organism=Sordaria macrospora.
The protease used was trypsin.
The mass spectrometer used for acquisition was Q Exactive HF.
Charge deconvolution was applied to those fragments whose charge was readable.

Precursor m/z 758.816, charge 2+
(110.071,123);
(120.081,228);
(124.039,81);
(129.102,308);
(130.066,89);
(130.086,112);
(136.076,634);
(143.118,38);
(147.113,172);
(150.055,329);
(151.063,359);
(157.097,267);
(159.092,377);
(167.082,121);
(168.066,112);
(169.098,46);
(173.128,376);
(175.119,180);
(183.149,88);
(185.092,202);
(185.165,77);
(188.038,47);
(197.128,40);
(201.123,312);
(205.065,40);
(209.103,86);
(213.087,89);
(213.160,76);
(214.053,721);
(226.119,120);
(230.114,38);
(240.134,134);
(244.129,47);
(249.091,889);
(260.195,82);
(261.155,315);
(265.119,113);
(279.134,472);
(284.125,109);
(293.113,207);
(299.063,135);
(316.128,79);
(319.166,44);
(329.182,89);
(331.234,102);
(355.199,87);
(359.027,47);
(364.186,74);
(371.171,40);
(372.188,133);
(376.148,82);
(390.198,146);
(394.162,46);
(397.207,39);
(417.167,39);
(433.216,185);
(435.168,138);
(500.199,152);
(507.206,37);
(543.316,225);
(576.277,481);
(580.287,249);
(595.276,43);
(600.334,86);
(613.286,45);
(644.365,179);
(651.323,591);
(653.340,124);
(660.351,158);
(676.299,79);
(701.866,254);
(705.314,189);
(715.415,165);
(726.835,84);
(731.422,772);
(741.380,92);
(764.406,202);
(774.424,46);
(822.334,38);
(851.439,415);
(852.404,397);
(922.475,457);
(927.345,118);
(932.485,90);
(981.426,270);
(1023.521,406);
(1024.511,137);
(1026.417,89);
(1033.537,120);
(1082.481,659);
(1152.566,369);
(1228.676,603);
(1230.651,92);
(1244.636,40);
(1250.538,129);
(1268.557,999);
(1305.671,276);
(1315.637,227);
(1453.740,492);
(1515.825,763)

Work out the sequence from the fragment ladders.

The precursor at m/z 758.816, charge 2+, has a neutral mass of 1515.617 Da.

y series read C-terminus first; origin at water plus a proton (19.018):
y1 147.113: +128.095 = K
y2 261.155: +114.042 = N
y3 390.198: +129.043 = E
y4 576.277: +186.079 = W
y5 705.314: +129.037 = E
y7 981.426: +276.112 = maybe E + F; order not shown
y8 1082.481: +101.055 = T
y9 1268.557: +186.076 = W
Subtract the last y ion from the whole peptide (MH+): 248.07 = maybe M(+15.99) + T; order not shown

b ladder, read from the N-terminal end, beginning with a proton (1.007):
b2 249.091: +248.084 = maybe M(+15.99) + T; order not shown
b3 435.168: +186.077 = W

That gives {248.084}WT{276.112}EWENK; these steps do not settle the rest.

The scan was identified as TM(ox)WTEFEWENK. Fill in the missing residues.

248.084: TM(ox), 248.083 by calculation
276.112: EF, 276.111 by calculation
The peptide's calculated mass is 1515.634 Da.

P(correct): 90%
What each peak is: 147.11 is y1, 261.16 is y2, 390.20 is y3, 576.28 is y4, 705.31 is y5, 981.43 is y7, 1082.48 is y8, 1268.56 is y9, 249.09 is b2, 435.17 is b3, 129.10 is y1-18, 130.09 is y1-17, 244.13 is y2-17, 372.19 is y3-18, 1250.54 is y9-18, 185.09 is b2-64, 371.17 is b3-64, 507.21 is int. TEFE, 120.08 is immonium F, 159.09 is immonium W